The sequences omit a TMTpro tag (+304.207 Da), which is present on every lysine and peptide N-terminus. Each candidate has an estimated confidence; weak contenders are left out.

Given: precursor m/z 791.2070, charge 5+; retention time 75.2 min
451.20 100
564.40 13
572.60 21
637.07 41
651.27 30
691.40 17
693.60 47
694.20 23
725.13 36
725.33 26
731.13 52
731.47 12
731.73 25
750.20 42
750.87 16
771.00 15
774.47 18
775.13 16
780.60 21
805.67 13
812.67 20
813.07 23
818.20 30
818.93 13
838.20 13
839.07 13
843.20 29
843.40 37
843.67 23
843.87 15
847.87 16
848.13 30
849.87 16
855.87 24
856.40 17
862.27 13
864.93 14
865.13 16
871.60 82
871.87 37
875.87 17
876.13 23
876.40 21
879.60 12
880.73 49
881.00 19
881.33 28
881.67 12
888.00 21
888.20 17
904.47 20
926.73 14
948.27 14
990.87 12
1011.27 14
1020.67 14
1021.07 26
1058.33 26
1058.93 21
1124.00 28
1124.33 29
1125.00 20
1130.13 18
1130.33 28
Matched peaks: 451.20: y1, 564.40: y2, 651.27: y3
Proposed peptide: DQQSAFYEILNM[+15.9949]PNLNEEQRN[+0.9840]GFIQSLK
Posterior probability: 20%
Other contenders: DQQSAFYEILNM[+15.9949]PNLNEEQRNGFIQ[+0.9840]SLK (15%); other (65%)
The fragments leave the site open.
Observed mass: 3950.999 Da

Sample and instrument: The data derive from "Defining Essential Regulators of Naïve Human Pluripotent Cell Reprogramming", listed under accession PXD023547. Sample: Homo sapiens. Experimental condition: material: pluripotent stem cell chromatin; extract: anti-PCGF3+5 chromatin immunoprecipitation (RIME). Proteolytic enzyme: trypsin. Fragment spectra were generated by CID and measured on Orbitrap Fusion Lumos. Low-resolution MS/MS; allow 0.5 m/z on fragment masses.